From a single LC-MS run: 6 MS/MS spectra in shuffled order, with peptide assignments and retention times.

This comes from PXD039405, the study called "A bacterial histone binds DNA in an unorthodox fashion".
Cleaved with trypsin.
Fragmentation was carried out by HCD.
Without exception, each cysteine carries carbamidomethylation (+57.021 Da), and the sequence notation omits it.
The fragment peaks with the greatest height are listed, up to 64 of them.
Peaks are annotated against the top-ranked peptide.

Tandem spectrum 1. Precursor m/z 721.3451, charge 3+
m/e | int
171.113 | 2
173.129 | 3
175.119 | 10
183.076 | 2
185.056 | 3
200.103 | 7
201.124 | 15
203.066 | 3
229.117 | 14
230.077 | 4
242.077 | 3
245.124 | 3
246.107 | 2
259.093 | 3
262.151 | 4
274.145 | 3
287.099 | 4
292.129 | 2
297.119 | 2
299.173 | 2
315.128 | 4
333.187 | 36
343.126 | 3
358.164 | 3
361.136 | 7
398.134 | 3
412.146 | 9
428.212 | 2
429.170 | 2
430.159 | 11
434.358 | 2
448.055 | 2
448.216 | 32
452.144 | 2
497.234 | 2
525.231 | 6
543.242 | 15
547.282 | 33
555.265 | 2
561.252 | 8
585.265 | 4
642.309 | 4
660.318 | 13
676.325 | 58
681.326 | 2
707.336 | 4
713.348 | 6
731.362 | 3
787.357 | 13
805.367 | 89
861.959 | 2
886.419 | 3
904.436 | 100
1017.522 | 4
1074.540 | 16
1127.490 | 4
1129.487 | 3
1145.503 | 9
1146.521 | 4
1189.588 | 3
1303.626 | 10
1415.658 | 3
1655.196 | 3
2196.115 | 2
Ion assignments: 904.436 is y8, 805.367 is y7, 676.325 is y6, 333.187 is y3, 547.282 is y5, 448.216 is y4, 1074.540 is y10, 543.242 is b6-H2O, 201.124 is internal SI, 229.117 is internal VE, 787.357 is y7-H2O, 660.318 is b7, 430.159 is b5-H2O, 175.119 is y1, 1145.503 is b12, 561.252 is b6, 200.103 is internal AQ, 361.136 is b4, 713.348 is b8-H2O, 642.309 is b7-H2O, 262.151 is y2, 1017.522 is y9, 707.336 is y13-H2O 2+, 1127.490 is b12-H2O, 230.077 is internal ND, 287.099 is internal NDG, 242.077 is b3-H2O, 245.124 is y2-NH3, 185.056 is b2-H2O, 343.126 is b4-H2O, 259.093 is internal EE, 274.145 is y5 2+, 731.362 is b8, 886.419 is y8-H2O, 203.066 is b2, 173.129 is internal SI-CO, 246.107 is internal SGT, 429.170 is internal AQND, 171.113 is internal VA, 299.173 is internal VAQ
Peptide candidates:
#1 DSGTSIVAQNDGIVEEVDASR, 99%
tR = 115.5 min

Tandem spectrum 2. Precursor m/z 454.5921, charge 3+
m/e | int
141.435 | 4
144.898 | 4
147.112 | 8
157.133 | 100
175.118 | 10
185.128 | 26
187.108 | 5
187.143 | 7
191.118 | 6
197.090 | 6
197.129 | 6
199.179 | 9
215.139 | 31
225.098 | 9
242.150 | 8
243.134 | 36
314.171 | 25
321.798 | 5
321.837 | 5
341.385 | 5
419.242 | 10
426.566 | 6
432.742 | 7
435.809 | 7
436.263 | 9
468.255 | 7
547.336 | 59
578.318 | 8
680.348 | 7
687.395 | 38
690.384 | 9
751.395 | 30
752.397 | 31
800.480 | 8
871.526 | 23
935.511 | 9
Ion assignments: 157.133 is a2, 547.336 is y4, 687.395 is y6-CH4SO, 243.134 is internal LE, 215.139 is internal LE-CO, 751.395 is y6, 185.128 is b2, 314.171 is internal LEA, 935.511 is y8, 436.263 is y8-CH4SO 2+, 800.480 is y7-CH4SO, 242.150 is internal ALG, 147.112 is y1, 468.255 is y8 2+, 432.742 is y7 2+
Peptide candidates:
#1 ALLEALGM(+15.99)PFRK, 99%
tR = 98.5 min

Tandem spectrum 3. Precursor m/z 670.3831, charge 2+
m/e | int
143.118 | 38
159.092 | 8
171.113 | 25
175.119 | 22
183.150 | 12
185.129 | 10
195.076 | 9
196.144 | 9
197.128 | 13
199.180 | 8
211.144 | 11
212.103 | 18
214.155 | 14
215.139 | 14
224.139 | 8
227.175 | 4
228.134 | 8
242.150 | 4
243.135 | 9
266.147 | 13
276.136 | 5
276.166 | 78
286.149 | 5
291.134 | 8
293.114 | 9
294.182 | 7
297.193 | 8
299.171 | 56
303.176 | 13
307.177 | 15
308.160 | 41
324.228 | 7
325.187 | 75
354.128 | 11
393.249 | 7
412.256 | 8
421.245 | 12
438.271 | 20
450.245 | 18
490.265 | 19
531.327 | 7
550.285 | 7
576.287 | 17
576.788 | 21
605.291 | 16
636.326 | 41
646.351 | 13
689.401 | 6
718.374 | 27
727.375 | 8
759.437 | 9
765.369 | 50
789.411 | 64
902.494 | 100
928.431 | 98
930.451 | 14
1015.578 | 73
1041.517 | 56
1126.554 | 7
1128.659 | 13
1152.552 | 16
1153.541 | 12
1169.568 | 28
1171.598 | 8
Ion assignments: 902.494 is y8, 276.166 is y2, 325.187 is b3, 1015.578 is y9, 789.411 is y7, 308.160 is b3-NH3, 718.374 is y6, 175.119 is y1, 438.271 is b4, 490.265 is y4, 212.103 is b2, 605.291 is y5, 307.177 is b3-H2O, 1128.659 is y10, 421.245 is b4-NH3, 183.150 is internal PI-CO, 211.144 is internal PI, 185.129 is internal LA, 195.076 is b2-NH3, 199.180 is internal II-CO, 297.193 is a3, 324.228 is internal PII, 227.175 is internal II
Peptide candidates:
#1 NPIILALDVDTR, 99%
Likely co-fragmented peptide: AVQLYEWFQR (2+), giving 171.113 is b2, 299.171 is b3, 303.176 is y2, 412.256 is b4, 450.245 is y3, 636.326 is y4, 765.369 is y5, 928.431 is y6, 1041.517 is y7, 1169.568 is y8
tR = 123.8 min

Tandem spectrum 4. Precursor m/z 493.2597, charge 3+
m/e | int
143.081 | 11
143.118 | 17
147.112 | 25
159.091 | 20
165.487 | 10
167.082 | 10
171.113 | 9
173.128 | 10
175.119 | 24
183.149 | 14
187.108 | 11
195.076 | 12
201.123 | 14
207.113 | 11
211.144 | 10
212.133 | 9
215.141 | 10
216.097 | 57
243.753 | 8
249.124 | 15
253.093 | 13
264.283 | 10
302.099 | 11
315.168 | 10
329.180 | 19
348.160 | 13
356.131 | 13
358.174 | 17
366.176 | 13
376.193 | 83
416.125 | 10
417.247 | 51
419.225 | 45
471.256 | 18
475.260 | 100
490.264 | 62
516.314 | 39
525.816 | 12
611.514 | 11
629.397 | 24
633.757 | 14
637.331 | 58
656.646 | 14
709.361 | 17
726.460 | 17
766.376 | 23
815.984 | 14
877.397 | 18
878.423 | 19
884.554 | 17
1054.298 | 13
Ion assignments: 490.264 is y5, 637.331 is y6, 419.225 is y4, 147.112 is y1, 766.376 is y7, 329.180 is internal SQI, 877.397 is y8-NH3, 471.256 is b5, 358.174 is b4, 143.081 is b2, 187.108 is y2-NH3, 315.168 is y3-NH3
Peptide candidates:
#1 AASQILQEFASQGK, 99%
tR = 106.3 min

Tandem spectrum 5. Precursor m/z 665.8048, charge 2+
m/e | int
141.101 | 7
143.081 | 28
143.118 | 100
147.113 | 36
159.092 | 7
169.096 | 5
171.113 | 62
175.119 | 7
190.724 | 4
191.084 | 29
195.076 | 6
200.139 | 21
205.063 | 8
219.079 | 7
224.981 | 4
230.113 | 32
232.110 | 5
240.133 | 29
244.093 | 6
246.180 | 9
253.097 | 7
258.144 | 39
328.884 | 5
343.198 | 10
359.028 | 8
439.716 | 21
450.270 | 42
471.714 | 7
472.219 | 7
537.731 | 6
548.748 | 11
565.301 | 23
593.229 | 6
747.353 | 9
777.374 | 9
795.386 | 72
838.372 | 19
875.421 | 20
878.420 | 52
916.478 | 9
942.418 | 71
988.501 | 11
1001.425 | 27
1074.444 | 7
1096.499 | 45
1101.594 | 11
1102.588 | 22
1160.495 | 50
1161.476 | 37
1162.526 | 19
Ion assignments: 143.118 is a2, 795.386 is y7, 942.418 is y8, 171.113 is b2, 878.420 is y8-CH4SO, 1160.495 is y10, 1096.499 is y10-CH4SO, 450.270 is y4, 258.144 is b3, 147.113 is y1, 191.084 is internal SM-CO, 240.133 is b3-H2O, 565.301 is y5, 439.716 is y8-CH4SO 2+, 246.180 is y2, 777.374 is y7-H2O, 472.219 is b5-CH4SO, 219.079 is internal SM, 471.714 is y8 2+
Peptide candidates:
#1 AVSMM(+15.99)ETDGFVK, 99%
tR = 78.6 min

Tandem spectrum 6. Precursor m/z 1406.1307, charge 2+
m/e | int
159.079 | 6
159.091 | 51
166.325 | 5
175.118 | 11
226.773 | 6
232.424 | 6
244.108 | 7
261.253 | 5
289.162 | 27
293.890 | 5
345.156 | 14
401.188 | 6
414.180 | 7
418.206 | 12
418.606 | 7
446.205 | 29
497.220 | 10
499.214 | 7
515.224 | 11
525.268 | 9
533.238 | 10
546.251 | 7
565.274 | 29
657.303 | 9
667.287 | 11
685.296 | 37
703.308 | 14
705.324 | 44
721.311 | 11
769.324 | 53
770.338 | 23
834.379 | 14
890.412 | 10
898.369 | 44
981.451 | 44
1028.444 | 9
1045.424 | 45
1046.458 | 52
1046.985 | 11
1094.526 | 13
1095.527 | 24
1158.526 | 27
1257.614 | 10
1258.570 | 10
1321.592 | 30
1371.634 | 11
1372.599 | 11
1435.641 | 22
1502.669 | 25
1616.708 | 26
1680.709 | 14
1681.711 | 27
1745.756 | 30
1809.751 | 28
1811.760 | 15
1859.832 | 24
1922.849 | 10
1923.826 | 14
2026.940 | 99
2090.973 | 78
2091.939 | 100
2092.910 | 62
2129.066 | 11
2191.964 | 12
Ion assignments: 2026.940 is y17-CH4SO, 769.324 is y6, 159.091 is imm W, 1045.424 is y8, 898.369 is y7, 1321.592 is y10, 1745.756 is y14-CH4SO, 565.274 is y4, 446.205 is b4, 1809.751 is y14, 289.162 is y2, 1158.526 is y9, 1681.711 is y13 isotope, 1616.708 is y13-CH4SO, 1502.669 is y12-CH4SO, 1435.641 is y11, 345.156 is b3, 834.379 is y7-CH4SO, 1680.709 is y13, 703.308 is b7-H2O, 1094.526 is y9-CH4SO, 2191.964 is y18, 418.206 is y3, 515.224 is b5-H2O, 721.311 is b7, 1371.634 is y11-CH4SO, 175.118 is y1, 1922.849 is y15, 533.238 is b5, 525.268 is internal PALEN, 159.079 is b2
Peptide candidates:
#1 TGWTSSTPALENMNYLFEGM(+15.99)FENR, 90%
tR = 134.3 min